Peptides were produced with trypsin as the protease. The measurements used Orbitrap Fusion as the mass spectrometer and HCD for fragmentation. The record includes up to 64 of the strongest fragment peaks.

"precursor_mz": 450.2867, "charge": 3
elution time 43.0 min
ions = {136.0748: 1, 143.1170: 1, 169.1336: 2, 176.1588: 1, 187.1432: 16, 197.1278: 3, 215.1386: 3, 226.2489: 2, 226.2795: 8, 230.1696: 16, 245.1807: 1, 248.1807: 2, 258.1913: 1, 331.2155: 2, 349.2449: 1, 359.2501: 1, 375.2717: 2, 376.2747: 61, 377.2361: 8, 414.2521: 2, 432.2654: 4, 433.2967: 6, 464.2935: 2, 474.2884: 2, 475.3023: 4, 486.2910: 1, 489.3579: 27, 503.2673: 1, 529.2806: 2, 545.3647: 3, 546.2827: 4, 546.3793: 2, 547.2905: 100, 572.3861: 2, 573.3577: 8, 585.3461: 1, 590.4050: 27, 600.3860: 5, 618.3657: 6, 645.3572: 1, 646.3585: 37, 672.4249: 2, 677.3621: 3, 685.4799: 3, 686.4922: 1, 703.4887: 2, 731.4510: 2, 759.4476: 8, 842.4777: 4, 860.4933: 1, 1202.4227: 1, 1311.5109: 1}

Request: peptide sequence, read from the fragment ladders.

Precursor m/z 450.2867 at 3+ works out to 1347.838 Da neutral mass.

Take water plus a proton (19.018) as the start and read the y series from the C-terminus:
y1 376.2747: +357.2569 = K(+229.16)
y2 489.3579: +113.0832 = L/I
y3 590.4050: +101.0471 = T
y4 703.4887: +113.0837 = L/I
Gap between the last y ion and the whole peptide (MH+): 645.36 = a stretch of undetermined residues

b series | from N-terminus | start H+ (1.007):
b1 331.2155: +330.2082 = T with the terminal +229.16
b2 432.2654: +101.0499 = T
b3 547.2905: +115.0251 = D
b4 646.3585: +99.0680 = V
b5 759.4476: +113.0891 = L/I
b6 860.4933: +101.0457 = T
Taking water and the last b ion from MH+ leaves 470.34 = possibly K(+229.16) + L/I

This spectrum was matched to (+229.16)-TTDVLTIK(+229.16), which has a computed mass of 1347.838 Da. These steps cannot tell L from I.

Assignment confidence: very strong
Annotation:
ion	m/z
y1	376.2747
y2	489.3579
y2^2+	245.1807
y3	590.4050
y4	703.4887
b1	331.2155
b2	432.2654
b3	547.2905
b4	646.3585
b5	759.4476
b6	860.4933
y1-NH3	359.2501
y4-H2O	685.4799
b2-H2O	414.2521
b3-H2O	529.2806
b6-H2O	842.4777
a4	618.3657
a5	731.4510
int LT-CO	187.1432
int LT-H2O	197.1278
int LT	215.1386
cleaved tag	230.1696